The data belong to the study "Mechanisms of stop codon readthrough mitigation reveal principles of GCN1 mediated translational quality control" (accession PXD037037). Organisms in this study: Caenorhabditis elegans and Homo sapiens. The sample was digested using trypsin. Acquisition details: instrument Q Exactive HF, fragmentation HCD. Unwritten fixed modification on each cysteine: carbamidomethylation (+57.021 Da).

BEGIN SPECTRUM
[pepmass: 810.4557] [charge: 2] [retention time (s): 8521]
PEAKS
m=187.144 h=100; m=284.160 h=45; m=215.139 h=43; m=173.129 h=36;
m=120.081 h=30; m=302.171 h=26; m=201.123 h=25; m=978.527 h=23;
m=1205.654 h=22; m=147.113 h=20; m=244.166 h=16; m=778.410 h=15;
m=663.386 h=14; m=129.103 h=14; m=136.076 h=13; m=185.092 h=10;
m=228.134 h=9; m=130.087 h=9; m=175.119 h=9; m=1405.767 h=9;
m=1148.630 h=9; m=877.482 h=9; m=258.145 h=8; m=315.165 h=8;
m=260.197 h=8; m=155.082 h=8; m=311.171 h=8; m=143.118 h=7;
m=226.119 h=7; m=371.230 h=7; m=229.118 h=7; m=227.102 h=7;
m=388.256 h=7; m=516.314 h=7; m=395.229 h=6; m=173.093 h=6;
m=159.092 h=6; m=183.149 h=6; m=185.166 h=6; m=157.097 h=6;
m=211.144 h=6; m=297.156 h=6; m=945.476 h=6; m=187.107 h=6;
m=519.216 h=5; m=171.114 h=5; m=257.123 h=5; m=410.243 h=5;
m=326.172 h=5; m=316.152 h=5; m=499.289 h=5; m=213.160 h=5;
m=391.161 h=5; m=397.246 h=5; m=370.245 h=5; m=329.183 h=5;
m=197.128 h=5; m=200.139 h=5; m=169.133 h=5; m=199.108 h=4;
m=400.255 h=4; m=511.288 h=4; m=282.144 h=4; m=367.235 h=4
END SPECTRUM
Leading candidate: TISIGGITVDFQQIK (confidence 0.99)
Molecular formula: C73H122N18O23
Calculated monoisotopic mass: 1618.8930 Da
Error: +2.4 ppm
Intensity explained: 74%
Bond coverage: 12 of 14
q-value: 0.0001
Annotation:
* 120.08 = immonium F
* 129.10 = y1-H2O
* 130.09 = y1-NH3
* 143.12 = internal IG-CO
* 147.11 = y1
* 171.11 = internal IG
* 173.13 = internal IS-CO
* 187.14 = a2
* 197.13 = b2-H2O
* 201.12 = internal IS
* 215.14 = b2
* 228.13 = internal IGG
* 257.12 = internal QQ
* 258.15 = internal SIG
* 260.20 = y2
* 284.16 = b3-H2O
* 302.17 = b3
* 315.17 = internal SIGG
* 316.15 = internal TVD
* 329.18 = internal GGIT
* 370.25 = y3-H2O
* 371.23 = y3-NH3
* 388.26 = y3
* 391.16 = internal DFQ
* 397.25 = b4-H2O
* 499.29 = y4-NH3
* 511.29 = b6-H2O
* 516.31 = y4
* 663.39 = y5
* 778.41 = y6
* 877.48 = y7
* 978.53 = y8
* 1148.63 = y10
* 1205.65 = y11
* 1405.77 = y13